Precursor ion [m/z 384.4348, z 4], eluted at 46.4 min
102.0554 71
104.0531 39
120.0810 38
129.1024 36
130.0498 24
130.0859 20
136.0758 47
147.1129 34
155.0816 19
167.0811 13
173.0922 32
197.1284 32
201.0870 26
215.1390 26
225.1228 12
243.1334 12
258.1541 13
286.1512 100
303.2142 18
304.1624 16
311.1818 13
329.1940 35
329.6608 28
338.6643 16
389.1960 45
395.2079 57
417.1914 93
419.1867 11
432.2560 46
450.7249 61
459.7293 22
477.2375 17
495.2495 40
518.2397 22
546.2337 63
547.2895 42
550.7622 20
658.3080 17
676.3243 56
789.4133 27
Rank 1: REMEAELEDERK - almost certain, 99%
Mods: none | Calculated monoisotopic mass: 1533.7093 Da | Precursor error: +0.5 ppm | Intensity explained: 76% | Bonds covered: 9 of 11 | Taxon: Homo sapiens | Residues whose order the peaks leave open: R1-E2, E8-D9
Assignments:
| m/z | ion |
|---|---|
| 286.1512 | b(2) |
| 417.1914 | b(3) |
| 102.0554 | E immonium |
| 546.2337 | b(4) |
| 450.7249 | y(7)-H2O 2+ |
| 395.2079 | y(6) 2+ |
| 676.3243 | y(5) |
| 432.2560 | y(3) |
| 389.1960 | a(3) |
| 495.2495 | y(8) 2+ |
| 104.0531 | M immonium |
| 129.1024 | y(1)-H2O |
| 147.1129 | y(1) |
| 173.0922 | internal EA-CO |
| 329.6608 | y(5)-H2O 2+ |
| 789.4133 | y(6) |
| 201.0870 | internal EA |
| 215.1390 | internal EL-CO |
| 518.2397 | a(4) |
| 459.7293 | y(7) 2+ |
| 550.7622 | y(9)-H2O 2+ |
| 130.0859 | y(1)-NH3 |
| 303.2142 | y(2) |
| 338.6643 | y(5) 2+ |
| 258.1541 | a(2) |
| 243.1334 | internal EL |
| 225.1228 | internal EL-H2O |

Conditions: The sample was taken from Homo sapiens. Conditions of this sample: material: colorectal tissue, microdissected cells (FFPE); clinical group: adenoma. Fragmentation: HCD.